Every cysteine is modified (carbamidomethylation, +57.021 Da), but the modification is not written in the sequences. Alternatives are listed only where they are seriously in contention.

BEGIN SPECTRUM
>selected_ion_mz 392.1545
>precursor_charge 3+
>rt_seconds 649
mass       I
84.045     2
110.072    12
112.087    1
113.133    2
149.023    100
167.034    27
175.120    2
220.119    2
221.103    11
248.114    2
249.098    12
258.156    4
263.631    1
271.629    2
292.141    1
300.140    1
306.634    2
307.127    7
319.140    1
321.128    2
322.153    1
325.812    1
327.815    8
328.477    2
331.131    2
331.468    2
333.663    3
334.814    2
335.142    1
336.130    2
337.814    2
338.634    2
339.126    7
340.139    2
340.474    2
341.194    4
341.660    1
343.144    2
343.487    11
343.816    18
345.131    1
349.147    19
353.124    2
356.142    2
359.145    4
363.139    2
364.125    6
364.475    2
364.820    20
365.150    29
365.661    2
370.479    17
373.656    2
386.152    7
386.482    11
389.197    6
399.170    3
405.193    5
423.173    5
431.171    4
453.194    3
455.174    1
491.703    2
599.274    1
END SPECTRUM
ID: QHDM(ox)GHMM(ox)R 0.70; or QHDM(ox)GHM(ox)MR 0.15
Source protein: Fibronectin (FN1, P02751)
Fragment ions for the leading candidate:
y1 175.120
y2 322.153
y3 453.194
y7++ 455.174
y2-CH4SO 258.156
y3-CH4SO 389.197
y7-CH4SO++ 423.173
b2-H2O 248.114
b2-NH3 249.098
b3-H2O 363.139
b3-NH3 364.125
b6-NH3++ 353.124
p-H2O+++ 386.152
p-NH3+++ 386.482
immonium Q-NH3 84.045
immonium H 110.072
immonium R-NH3 112.087

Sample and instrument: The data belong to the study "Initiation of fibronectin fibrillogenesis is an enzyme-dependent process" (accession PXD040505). In terms of species, the sample is from Homo sapiens. Proteins were cut into peptides with trypsin. Fragmentation method: HCD.